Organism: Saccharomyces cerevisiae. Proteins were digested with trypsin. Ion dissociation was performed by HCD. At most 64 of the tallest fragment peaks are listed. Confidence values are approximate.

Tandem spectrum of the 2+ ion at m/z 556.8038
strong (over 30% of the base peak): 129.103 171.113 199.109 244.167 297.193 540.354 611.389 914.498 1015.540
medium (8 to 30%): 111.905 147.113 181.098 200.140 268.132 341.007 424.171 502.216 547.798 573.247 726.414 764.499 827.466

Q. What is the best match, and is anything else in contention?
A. PTSTDAPAKPK, almost certain, 99%

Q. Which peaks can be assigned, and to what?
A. 129.103 = y1-H2O, 147.113 = y1, 171.113 = a2, 181.098 = b2-H2O, 199.109 = b2, 200.140 = int AK, 244.167 = y2, 268.132 = b3-H2O, 297.193 = int PAK, 502.216 = b5, 540.354 = y5, 547.798 = prec-H2O++, 611.389 = y6, 726.414 = y7, 827.466 = y8, 914.498 = y9, 1015.540 = y10

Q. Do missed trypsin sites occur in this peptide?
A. There are none.